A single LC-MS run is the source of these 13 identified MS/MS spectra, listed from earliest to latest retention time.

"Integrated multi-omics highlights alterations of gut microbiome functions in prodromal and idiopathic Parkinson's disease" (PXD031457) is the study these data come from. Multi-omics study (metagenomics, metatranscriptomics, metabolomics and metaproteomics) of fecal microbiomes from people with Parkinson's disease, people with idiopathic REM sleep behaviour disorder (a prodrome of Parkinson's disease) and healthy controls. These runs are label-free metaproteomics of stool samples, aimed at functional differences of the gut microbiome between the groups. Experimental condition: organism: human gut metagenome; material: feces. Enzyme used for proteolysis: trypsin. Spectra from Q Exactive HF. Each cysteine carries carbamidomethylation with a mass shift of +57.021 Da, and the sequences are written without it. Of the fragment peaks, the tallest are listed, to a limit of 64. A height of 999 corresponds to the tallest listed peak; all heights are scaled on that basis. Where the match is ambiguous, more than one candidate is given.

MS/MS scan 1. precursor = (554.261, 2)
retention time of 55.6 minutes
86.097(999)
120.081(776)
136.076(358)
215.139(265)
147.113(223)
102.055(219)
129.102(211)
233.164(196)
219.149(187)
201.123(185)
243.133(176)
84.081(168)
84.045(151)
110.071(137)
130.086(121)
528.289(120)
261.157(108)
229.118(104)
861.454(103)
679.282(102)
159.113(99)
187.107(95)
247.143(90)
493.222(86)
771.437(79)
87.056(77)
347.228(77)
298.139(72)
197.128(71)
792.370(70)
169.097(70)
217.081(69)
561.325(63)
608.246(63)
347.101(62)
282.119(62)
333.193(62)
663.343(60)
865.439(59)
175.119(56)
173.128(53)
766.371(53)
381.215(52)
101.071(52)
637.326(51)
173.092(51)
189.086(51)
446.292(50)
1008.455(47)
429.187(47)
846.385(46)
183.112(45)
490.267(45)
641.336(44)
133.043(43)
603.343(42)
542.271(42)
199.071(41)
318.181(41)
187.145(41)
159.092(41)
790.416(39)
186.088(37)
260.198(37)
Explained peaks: 84.045 immonium E-H2O, 84.081 immonium K-NH3, 86.097 immonium L/I, 102.055 immonium E, 129.102 y1-H2O, 130.086 y1-NH3, 133.043 immonium C(cam), 147.113 y1, 159.092 immonium W, 159.113 a2, 169.097 b2-H2O, 187.107 b2, 298.139 b3-H2O, 333.193 y2, 347.101 int. ADC, 493.222 y3, 608.246 y4, 679.282 y5, 792.370 y6, 1008.455 y8
Best match: VSELADCWK
Match probability: 99%
Residues whose order the peaks leave open: none

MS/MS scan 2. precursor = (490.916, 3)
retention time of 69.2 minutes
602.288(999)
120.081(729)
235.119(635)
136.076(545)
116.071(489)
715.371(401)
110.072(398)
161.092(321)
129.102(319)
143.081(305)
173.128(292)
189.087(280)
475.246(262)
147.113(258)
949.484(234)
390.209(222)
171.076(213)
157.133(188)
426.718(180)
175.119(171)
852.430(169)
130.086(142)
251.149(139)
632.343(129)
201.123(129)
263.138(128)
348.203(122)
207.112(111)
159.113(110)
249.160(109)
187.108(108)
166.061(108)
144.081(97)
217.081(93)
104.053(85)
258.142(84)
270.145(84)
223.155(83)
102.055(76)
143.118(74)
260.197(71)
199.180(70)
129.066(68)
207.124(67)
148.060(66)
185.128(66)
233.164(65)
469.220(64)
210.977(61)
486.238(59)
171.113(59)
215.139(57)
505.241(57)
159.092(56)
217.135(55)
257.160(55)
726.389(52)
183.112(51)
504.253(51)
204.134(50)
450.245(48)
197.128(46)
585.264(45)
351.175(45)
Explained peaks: 110.072 immonium H, 120.081 immonium F, 159.113 int. VS-CO, 161.092 a2, 171.076 b2-H2O, 173.128 int. TV-CO, 175.119 y1, 183.112 int. TV-H2O, 187.108 int. VS, 189.087 b2, 201.123 int. TV, 207.124 int. PH-CO, 223.155 int. HL-CO, 235.119 int. PH, 251.149 int. HL, 270.145 b3-H2O, 348.203 int. PHL, 390.209 y3, 426.718 y7²⁺, 469.220 int. SFPH, 475.246 y8²⁺, 505.241 y4, 585.264 y5-NH3, 602.288 y5, 715.371 y6, 852.430 y7, 949.484 y8
Best match: STVSFPHLPDNTR
Match probability: 99%
Residues whose order the peaks leave open: S1-T2, V3-F5, N11-T12

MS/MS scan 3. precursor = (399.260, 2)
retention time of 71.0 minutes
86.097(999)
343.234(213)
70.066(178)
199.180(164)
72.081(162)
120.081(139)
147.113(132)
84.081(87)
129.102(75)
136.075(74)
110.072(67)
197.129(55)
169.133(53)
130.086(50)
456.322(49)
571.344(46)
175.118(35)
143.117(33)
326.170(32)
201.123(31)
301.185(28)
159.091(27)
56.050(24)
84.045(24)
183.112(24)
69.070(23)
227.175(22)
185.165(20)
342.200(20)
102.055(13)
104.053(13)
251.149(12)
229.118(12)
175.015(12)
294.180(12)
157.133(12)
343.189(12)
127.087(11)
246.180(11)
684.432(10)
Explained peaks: 70.066 immonium P, 72.081 immonium V, 84.081 immonium K-NH3, 86.097 immonium L/I, 129.102 y1-H2O, 130.086 y1-NH3, 147.113 y1, 169.133 int. PV-CO, 197.129 int. PV, 199.180 a2, 201.123 int. LD-CO, 227.175 b2, 229.118 int. LD, 246.180 y2, 326.170 int. DIP, 342.200 b3, 343.234 y3, 456.322 y4, 571.344 y5, 684.432 y6
Best match: ILDIPVK
Match probability: 95%
Residues whose order the peaks leave open: none

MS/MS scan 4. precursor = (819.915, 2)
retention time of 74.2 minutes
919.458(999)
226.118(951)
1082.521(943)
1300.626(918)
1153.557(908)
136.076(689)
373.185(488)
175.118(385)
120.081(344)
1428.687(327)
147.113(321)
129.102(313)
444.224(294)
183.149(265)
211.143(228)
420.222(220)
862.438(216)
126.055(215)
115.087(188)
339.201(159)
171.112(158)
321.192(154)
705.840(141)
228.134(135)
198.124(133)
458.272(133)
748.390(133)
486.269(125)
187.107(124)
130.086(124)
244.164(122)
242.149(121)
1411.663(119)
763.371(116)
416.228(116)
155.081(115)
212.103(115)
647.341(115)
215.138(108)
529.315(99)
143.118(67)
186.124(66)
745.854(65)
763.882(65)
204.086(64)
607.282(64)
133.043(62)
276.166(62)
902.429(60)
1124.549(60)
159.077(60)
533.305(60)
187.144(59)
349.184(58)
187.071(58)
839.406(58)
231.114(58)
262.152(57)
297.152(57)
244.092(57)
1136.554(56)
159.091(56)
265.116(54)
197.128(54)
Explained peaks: 120.081 immonium F, 136.076 immonium Y, 159.077 int. AS, 175.118 y1, 183.149 a2, 198.124 int. PQ-CO, 211.143 b2, 226.118 int. PQ, 228.134 int. NI, 262.152 y2, 321.192 b3-H2O, 339.201 b3, 349.184 y3, 373.185 int. PQF, 420.222 y4, 444.224 int. PQFA, 458.272 a4, 486.269 b4, 533.305 y5, 607.282 int. PQFAY, 647.341 y6, 705.840 y13-H2O²⁺, 748.390 y7, 763.371 y14²⁺, 862.438 y8, 902.429 y9-NH3, 919.458 y9, 1082.521 y10, 1153.557 y11, 1300.626 y12, 1411.663 y13-NH3, 1428.687 y13
Best match: LPQFAYGNTNIASSR
Match probability: 99%
Residues whose order the peaks leave open: none

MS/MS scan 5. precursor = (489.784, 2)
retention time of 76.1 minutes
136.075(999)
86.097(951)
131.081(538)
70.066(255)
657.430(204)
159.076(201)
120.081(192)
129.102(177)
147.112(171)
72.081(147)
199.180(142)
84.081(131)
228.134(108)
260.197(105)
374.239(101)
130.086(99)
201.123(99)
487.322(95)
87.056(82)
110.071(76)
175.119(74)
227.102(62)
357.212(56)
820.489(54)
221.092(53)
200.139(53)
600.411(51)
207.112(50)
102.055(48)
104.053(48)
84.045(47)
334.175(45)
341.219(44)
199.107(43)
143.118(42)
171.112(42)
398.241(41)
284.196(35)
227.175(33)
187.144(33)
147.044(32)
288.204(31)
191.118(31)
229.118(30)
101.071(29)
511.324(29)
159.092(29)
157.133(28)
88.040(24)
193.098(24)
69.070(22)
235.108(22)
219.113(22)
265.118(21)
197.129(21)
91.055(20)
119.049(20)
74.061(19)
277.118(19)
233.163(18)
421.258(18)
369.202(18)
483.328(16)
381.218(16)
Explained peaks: 84.081 immonium K-NH3, 86.097 immonium L/I, 87.056 immonium N, 129.102 y1-H2O, 130.086 y1-NH3, 131.081 a2, 136.075 immonium Y, 143.118 int. GL-CO, 147.112 y1, 159.076 b2, 171.112 int. GL, 193.098 int. YG-CO, 199.180 int. LL-CO, 200.139 int. LN-CO, 207.112 int. AY-CO, 221.092 int. YG, 227.175 int. LL, 228.134 int. LN, 235.108 int. AY, 260.197 y2, 284.196 int. GLL, 334.175 int. YGL, 341.219 int. LLN, 357.212 y3-NH3, 374.239 y3, 398.241 int. GLLN, 487.322 y4, 600.411 y5, 657.430 y6, 820.489 y7
Best match: SAYGLLNLK
Match probability: 99%
Residues whose order the peaks leave open: S1-A2

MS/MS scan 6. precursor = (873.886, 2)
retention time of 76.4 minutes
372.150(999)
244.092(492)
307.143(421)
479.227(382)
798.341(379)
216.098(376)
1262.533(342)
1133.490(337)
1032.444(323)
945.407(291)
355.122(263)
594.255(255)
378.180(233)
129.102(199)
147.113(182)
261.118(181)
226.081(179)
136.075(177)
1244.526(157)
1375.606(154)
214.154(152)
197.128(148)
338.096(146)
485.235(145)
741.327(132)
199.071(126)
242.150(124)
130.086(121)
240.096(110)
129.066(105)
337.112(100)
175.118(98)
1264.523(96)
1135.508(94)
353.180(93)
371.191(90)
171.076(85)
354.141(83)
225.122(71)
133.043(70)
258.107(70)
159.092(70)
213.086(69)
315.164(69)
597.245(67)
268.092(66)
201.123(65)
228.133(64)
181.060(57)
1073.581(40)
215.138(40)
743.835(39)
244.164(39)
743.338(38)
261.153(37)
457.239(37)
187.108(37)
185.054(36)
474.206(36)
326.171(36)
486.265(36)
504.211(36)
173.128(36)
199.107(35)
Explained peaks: 129.102 y1-H2O, 130.086 y1-NH3, 133.043 immonium C(cam), 147.113 y1, 214.154 int. QI-CO, 216.098 a2, 226.081 b2-H2O, 240.096 int. EQ-H2O, 242.150 int. QI, 244.092 b2, 258.107 int. EQ, 307.143 y2, 353.180 int. EQI-H2O, 354.141 b3-H2O, 355.122 b3-NH3, 371.191 int. EQI, 372.150 b3, 378.180 y3, 457.239 a4, 479.227 y4, 485.235 b4, 594.255 y5, 597.245 b5-NH3, 741.327 y6, 743.338 y13-H2O²⁺, 743.835 y13-NH3²⁺, 798.341 y7, 945.407 y8, 1032.444 y9, 1133.490 y10, 1135.508 b10-H2O, 1244.526 y11-H2O, 1262.533 y11, 1375.606 y12
Best match: NEQIETSFGFDTACK
Match probability: 99%
Residues whose order the peaks leave open: N1-E2

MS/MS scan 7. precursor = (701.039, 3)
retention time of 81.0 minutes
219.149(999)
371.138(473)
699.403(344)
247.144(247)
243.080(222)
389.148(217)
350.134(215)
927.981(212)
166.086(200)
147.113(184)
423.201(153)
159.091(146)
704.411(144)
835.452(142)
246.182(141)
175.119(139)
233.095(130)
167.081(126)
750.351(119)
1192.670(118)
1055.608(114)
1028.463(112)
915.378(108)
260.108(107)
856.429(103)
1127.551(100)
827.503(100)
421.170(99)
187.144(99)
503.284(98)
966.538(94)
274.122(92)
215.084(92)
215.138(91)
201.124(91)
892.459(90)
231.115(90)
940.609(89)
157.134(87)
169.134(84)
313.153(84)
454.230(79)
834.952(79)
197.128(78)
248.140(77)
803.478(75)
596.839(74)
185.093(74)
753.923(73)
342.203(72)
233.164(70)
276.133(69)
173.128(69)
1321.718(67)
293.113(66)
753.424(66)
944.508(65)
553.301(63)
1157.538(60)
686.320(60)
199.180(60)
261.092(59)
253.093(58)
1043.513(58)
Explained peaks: 147.113 y1, 219.149 a2, 246.182 y2, 247.144 b2, 350.134 int. ADY, 421.170 int. ADYA, 454.230 int. PVGAE, 503.284 y5, 553.301 int. PVGAEV, 596.839 y11²⁺, 699.403 y7, 753.424 y14²⁺, 753.923 y14²⁺ isotope, 827.503 y8, 834.952 y15²⁺, 835.452 y15²⁺ isotope, 892.459 y16²⁺, 927.981 y17²⁺, 1055.608 y10, 1192.670 y11, 1321.718 y12
Best match: FVADYALEHDIKPVGAEVK
Match probability: 99%
Residues whose order the peaks leave open: F1-V2, A6-L7, D10-I11, P13-V14, G15-E17

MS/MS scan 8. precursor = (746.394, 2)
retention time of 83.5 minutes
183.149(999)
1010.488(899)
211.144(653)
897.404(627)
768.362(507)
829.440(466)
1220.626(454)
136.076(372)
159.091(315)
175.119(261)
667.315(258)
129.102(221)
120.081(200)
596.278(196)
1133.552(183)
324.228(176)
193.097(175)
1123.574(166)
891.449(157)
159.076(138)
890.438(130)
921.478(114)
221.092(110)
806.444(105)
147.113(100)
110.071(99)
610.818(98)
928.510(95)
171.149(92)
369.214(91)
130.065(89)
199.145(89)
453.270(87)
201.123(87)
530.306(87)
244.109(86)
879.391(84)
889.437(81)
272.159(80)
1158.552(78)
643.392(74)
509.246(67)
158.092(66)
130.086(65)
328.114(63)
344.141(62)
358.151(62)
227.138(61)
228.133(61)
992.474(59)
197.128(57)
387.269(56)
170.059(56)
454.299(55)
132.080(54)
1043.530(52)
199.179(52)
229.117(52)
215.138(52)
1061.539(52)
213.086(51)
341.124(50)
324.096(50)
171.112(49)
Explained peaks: 136.076 immonium Y, 158.092 y1-NH3, 159.076 b2, 171.112 int. GL, 175.119 y1, 183.149 int. LP-CO, 211.144 int. LP, 272.159 b3, 324.228 int. LPI, 369.214 b4, 453.270 int. PILE, 509.246 y4, 596.278 y5, 610.818 y11²⁺, 667.315 y6, 768.362 y7, 879.391 y8-H2O, 897.404 y8, 992.474 y9-H2O, 1010.488 y9, 1123.574 y10, 1220.626 y11
Best match: TGLPILETASYNGR
Match probability: 99%
Residues whose order the peaks leave open: T1-G2, Y11-G13

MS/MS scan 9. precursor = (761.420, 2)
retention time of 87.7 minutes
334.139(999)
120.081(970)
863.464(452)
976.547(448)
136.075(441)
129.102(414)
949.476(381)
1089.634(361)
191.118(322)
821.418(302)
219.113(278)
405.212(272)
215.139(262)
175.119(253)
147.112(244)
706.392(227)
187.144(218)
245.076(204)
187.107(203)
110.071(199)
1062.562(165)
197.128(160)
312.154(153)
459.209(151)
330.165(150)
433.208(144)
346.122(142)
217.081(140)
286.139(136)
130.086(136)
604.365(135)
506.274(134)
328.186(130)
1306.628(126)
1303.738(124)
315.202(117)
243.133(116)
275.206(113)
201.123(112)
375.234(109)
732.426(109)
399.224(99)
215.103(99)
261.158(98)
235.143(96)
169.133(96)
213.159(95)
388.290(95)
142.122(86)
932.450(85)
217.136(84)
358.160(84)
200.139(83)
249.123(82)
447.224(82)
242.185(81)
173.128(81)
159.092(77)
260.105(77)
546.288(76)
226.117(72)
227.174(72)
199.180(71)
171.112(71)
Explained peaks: 120.081 immonium F, 129.102 y1-H2O, 130.086 y1-NH3, 147.112 y1, 187.107 int. DV-CO, 191.118 a2, 199.180 int. LL-CO, 213.159 int. VL, 215.103 int. DV, 215.139 int. EL-CO, 217.081 int. SE, 219.113 b2, 227.174 int. LL, 242.185 int. LK, 243.133 int. EL, 260.105 int. MQ, 275.206 y2, 286.139 int. ADV, 312.154 int. SEL-H2O, 328.186 int. DVL, 330.165 int. SEL, 334.139 b3, 388.290 y3, 399.224 int. ADVL, 405.212 a4, 433.208 b4, 546.288 b5, 604.365 y5, 732.426 y6, 863.464 y7, 976.547 y8, 1089.634 y9, 1303.738 y11
Best match: FADVLLMQSELKK
Match probability: 99%
Residues whose order the peaks leave open: F1-A2, S9-E10

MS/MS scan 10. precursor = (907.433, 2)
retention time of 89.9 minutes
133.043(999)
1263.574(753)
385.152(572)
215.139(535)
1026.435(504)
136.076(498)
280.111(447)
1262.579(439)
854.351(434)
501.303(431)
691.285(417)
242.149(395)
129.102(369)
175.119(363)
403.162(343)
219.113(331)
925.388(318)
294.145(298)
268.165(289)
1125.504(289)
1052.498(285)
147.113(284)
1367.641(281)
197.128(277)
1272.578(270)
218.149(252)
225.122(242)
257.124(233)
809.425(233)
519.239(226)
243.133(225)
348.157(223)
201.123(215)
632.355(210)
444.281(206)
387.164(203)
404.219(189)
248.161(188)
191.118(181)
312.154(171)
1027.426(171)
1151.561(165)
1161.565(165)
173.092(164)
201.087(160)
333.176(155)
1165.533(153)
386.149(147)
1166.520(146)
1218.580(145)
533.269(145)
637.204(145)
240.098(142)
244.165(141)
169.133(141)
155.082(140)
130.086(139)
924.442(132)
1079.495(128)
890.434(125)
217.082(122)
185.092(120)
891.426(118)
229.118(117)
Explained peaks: 136.076 immonium Y, 175.119 y1, 191.118 a2, 219.113 b2, 348.157 b3, 533.269 y4, 809.425 y6, 890.434 b8, 924.442 y7, 1052.498 y8, 1151.561 y9, 1262.579 y10-H2O, 1263.574 b11-H2O, 1367.641 y11
Best match: FAEVSEVQDYITQER
Match probability: 99%
Residues whose order the peaks leave open: F1-A2, S5-E6, Y10-I11, T12-E14

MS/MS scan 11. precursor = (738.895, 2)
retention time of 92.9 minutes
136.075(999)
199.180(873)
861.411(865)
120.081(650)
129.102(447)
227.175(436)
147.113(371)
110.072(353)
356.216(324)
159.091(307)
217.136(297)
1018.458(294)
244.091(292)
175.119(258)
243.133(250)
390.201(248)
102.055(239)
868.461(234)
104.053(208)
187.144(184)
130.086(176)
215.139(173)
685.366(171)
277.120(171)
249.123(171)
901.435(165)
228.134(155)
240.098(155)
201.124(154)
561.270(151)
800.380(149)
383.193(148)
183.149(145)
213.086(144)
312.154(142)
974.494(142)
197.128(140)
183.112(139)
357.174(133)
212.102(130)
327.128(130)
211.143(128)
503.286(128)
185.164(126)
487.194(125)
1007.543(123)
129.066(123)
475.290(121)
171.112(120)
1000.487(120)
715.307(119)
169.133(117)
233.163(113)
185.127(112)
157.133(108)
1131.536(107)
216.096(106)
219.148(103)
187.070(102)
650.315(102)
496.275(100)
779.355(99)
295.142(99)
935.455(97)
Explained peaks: 102.055 immonium E, 104.053 immonium M, 120.081 immonium F, 129.102 y1-H2O, 130.086 y1-NH3, 147.113 y1, 199.180 a2, 227.175 b2, 356.216 b3, 390.201 int. IEF, 475.290 a4, 487.194 int. PNGSM, 503.286 b4, 650.315 y6, 861.411 y8, 974.494 y9
Best match: IIEFLPNGSMIDK
Match probability: 99%
Residues whose order the peaks leave open: P6-N7, G8-D12

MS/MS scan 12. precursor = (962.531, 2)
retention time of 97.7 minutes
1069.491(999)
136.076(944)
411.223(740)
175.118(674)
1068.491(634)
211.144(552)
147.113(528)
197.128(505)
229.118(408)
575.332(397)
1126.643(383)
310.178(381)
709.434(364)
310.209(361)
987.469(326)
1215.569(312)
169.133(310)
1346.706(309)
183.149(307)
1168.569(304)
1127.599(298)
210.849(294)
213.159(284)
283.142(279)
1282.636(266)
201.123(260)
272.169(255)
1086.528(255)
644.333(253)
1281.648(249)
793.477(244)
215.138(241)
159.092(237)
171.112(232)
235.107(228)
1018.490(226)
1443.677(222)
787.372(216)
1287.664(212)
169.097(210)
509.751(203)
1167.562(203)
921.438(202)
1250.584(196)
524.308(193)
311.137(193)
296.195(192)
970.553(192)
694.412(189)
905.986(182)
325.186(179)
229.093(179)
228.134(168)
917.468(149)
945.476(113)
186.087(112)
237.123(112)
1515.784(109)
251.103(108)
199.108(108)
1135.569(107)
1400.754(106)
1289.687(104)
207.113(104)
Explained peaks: 136.076 immonium Y, 147.113 y1, 183.149 a2, 211.144 b2, 296.195 int. PVV, 310.178 y2, 310.209 b3, 411.223 y3, 509.751 b9²⁺, 524.308 b5, 644.333 b12²⁺, 694.412 y6, 793.477 y7, 905.986 y16²⁺, 1018.490 b9, 1287.664 b12, 1400.754 b13, 1515.784 y13
Best match: LPVVDNENHLVGLITYK
Match probability: 99%
Residues whose order the peaks leave open: N6-H9

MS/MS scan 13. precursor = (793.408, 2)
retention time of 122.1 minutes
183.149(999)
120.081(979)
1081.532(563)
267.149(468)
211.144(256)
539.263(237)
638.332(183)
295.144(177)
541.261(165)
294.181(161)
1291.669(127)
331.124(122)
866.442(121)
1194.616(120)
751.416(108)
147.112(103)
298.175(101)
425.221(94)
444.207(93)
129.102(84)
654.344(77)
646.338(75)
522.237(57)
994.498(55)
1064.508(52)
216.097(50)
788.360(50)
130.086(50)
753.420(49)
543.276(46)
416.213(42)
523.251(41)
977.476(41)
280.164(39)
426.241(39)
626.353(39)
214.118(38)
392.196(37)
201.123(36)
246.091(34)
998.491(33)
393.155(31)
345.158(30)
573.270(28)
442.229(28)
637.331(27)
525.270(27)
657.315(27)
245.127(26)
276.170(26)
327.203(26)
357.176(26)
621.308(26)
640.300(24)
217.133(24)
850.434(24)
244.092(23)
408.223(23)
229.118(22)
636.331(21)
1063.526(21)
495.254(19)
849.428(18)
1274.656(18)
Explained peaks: 120.081 immonium F, 129.102 y1-H2O, 130.086 y1-NH3, 147.112 y1, 183.149 int. PI-CO, 201.123 int. IS, 211.144 int. PI, 214.118 int. VN, 216.097 int. SQ, 217.133 int. FP-CO, 229.118 int. DI, 244.092 int. QD, 245.127 int. FP, 246.091 int. NM, 267.149 a2, 276.170 y2-H2O, 280.164 int. PIS-H2O, 294.181 y2, 295.144 b2, 298.175 int. PIS, 327.203 int. IVN, 331.124 int. SQD, 345.158 int. VNM, 357.176 int. QDI, 392.196 b3, 393.155 int. NMF, 425.221 y3, 442.229 int. DIVN, 444.207 int. ISQD, 522.237 y4-NH3, 539.263 y4, 541.261 int. PISQD, 621.308 y5-NH3, 637.331 y11-H2O²⁺, 638.332 y5, 646.338 y11²⁺, 654.344 int. PISQDI, 751.416 y6, 866.442 y7, 977.476 y8-NH3, 994.498 y8, 1063.526 y9-H2O, 1064.508 y9-NH3, 1081.532 y9, 1194.616 y10, 1291.669 y11
Best match: FFPISQDIVNMFK
Match probability: 99%
Residues whose order the peaks leave open: none